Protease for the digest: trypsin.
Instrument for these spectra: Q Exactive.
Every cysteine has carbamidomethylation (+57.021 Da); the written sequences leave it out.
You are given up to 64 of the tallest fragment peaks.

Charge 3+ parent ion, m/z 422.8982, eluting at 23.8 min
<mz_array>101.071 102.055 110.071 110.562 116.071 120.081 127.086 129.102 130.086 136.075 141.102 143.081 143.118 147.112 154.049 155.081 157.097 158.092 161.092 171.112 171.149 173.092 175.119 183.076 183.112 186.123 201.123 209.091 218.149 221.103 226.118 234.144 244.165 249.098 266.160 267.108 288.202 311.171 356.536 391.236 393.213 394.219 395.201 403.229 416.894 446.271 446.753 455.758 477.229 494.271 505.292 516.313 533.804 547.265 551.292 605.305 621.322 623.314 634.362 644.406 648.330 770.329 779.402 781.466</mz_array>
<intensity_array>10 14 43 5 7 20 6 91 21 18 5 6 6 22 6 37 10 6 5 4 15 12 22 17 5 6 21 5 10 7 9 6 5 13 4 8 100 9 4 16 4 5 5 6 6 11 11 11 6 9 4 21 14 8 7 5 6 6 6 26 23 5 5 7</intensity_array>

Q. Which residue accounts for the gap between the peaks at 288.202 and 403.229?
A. The peaks are 115.027 apart, matching aspartate (D) with residue mass 115.027.

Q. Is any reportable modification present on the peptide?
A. None to report.

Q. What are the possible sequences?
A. {"EAGVEHKIDLR": 0.99}

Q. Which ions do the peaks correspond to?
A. {"288.20": "y2", "110.07": "H immonium", "644.41": "y5", "175.12": "y1", "516.31": "y4", "183.08": "b2-H2O", "391.24": "y6^2", "533.80": "y9^2", "102.06": "a1", "173.09": "a2", "446.75": "y7-H2O^2", "455.76": "y7^2", "494.27": "internal VEHK", "781.47": "y6", "416.89": "precursor-H2O^3", "403.23": "y3", "158.09": "y1-NH3", "395.20": "internal EHK", "505.29": "y8^2"}

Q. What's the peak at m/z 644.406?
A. m/z 644.406 is labelled y5, which refers to the last 5 residues (KIDLR), charge 1+.

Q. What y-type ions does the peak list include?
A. y1, y2, y3, y4, y5, y6, y7, y8 and y9.